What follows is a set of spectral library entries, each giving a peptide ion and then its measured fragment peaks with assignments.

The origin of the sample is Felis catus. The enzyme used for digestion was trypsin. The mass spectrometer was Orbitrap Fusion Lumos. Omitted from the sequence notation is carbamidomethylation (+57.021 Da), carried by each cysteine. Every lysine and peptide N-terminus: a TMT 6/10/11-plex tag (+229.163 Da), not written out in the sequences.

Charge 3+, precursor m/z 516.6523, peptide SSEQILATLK
    x=102.054; RelativeIntensity=7; ann=immonium E
    x=120.080; RelativeIntensity=14
    x=136.075; RelativeIntensity=6
    x=173.128; RelativeIntensity=5
    x=178.238; RelativeIntensity=8
    x=230.169; RelativeIntensity=20; ann=whole tag
    x=233.127; RelativeIntensity=5
    x=328.113; RelativeIntensity=6
    x=331.170; RelativeIntensity=8
    x=343.253; RelativeIntensity=12
    x=376.275; RelativeIntensity=100; ann=y1
    x=456.337; RelativeIntensity=18
    x=466.775; RelativeIntensity=11
    x=489.359; RelativeIntensity=35; ann=y2
    x=491.301; RelativeIntensity=8
    x=505.317; RelativeIntensity=20
    x=529.317; RelativeIntensity=7
    x=533.276; RelativeIntensity=16; ann=b3
    x=550.303; RelativeIntensity=5
    x=576.390; RelativeIntensity=26
    x=590.406; RelativeIntensity=26; ann=y3
    x=633.340; RelativeIntensity=7; ann=a4
    x=636.353; RelativeIntensity=4
    x=643.432; RelativeIntensity=8; ann=y4-H2O
    x=644.343; RelativeIntensity=62
    x=661.333; RelativeIntensity=67; ann=b4
    x=661.442; RelativeIntensity=25; ann=y4
    x=668.380; RelativeIntensity=9
    x=705.431; RelativeIntensity=6
    x=746.423; RelativeIntensity=5; ann=a5
    x=757.426; RelativeIntensity=13
    x=765.432; RelativeIntensity=5
    x=774.418; RelativeIntensity=40; ann=b5
    x=774.526; RelativeIntensity=5; ann=y5
    x=783.442; RelativeIntensity=25
    x=792.463; RelativeIntensity=7
    x=826.447; RelativeIntensity=13
    x=844.458; RelativeIntensity=7
    x=888.502; RelativeIntensity=5
    x=1042.527; RelativeIntensity=5
Match probability: 0.99

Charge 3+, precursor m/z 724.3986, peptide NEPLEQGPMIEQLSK
    x=110.071; RelativeIntensity=13
    x=120.080; RelativeIntensity=13
    x=136.075; RelativeIntensity=23
    x=230.169; RelativeIntensity=100; ann=whole tag
    x=248.180; RelativeIntensity=27
    x=343.254; RelativeIntensity=21
    x=376.275; RelativeIntensity=93; ann=y1
    x=458.281; RelativeIntensity=39
    x=463.307; RelativeIntensity=62; ann=y2
    x=473.254; RelativeIntensity=16; ann=b2
    x=499.260; RelativeIntensity=26
    x=545.275; RelativeIntensity=14
    x=576.391; RelativeIntensity=44; ann=y3
    x=644.344; RelativeIntensity=27
    x=647.429; RelativeIntensity=14
    x=683.390; RelativeIntensity=29; ann=b4
    x=688.370; RelativeIntensity=25
    x=704.448; RelativeIntensity=14; ann=y4
    x=713.437; RelativeIntensity=13
    x=715.430; RelativeIntensity=25
    x=735.422; RelativeIntensity=24
    x=743.412; RelativeIntensity=44
    x=760.513; RelativeIntensity=14
    x=801.448; RelativeIntensity=19
    x=812.433; RelativeIntensity=25; ann=b5
    x=833.490; RelativeIntensity=30; ann=y5
    x=856.497; RelativeIntensity=21
    x=872.491; RelativeIntensity=15
    x=940.491; RelativeIntensity=20; ann=b6
    x=990.602; RelativeIntensity=26
    x=997.512; RelativeIntensity=46; ann=b7
    x=1072.590; RelativeIntensity=14
    x=1105.625; RelativeIntensity=28
    x=1218.695; RelativeIntensity=13
    x=1225.611; RelativeIntensity=13; ann=b9
    x=1289.748; RelativeIntensity=20
    x=1290.742; RelativeIntensity=30
    x=1291.739; RelativeIntensity=32
    x=1292.747; RelativeIntensity=35
    x=1293.750; RelativeIntensity=38
Match probability: 0.99